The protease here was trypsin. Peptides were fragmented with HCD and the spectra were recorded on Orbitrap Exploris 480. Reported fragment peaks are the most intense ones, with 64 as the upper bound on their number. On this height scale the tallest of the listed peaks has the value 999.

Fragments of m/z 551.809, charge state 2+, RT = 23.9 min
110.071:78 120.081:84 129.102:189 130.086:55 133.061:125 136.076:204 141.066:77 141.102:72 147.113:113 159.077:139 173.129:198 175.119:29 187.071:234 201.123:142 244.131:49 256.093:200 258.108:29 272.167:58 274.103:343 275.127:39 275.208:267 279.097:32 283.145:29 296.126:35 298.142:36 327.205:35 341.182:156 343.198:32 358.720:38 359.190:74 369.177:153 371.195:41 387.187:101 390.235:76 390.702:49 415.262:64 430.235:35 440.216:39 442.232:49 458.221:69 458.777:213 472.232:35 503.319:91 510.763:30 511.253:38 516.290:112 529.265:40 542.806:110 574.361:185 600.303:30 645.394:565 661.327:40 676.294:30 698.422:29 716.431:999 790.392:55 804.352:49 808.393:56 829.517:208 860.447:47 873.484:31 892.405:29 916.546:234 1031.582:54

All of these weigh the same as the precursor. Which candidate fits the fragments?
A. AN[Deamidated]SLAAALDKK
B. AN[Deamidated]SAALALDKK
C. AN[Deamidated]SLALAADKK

Option A, AN[Deamidated]SLAAALDKK.

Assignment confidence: 99%
Identified fragments:
716.43 y7
645.39 y6
274.10 b3
275.21 y2
916.55 y9
187.07 b2
458.78 y9++
829.52 y8
256.09 b3-H2O
173.13 int(SL-CO)
129.10 y1-H2O
574.36 y5
369.18 b4-H2O
201.12 int(SL)
159.08 a2
147.11 y1
516.29 y10++
542.81 parent-H2O++
387.19 b4
503.32 y4
390.24 y3
359.19 a4
458.22 b5
415.26 y8++
130.09 y1-NH3
1031.58 y10
244.13 int(DK)
371.20 int(AALD)
529.27 b6
440.22 b5-H2O
358.72 y7++
511.25 b6-H2O
327.21 int(LAAA)
343.20 int(SLAA)
600.30 b7
698.42 y7-H2O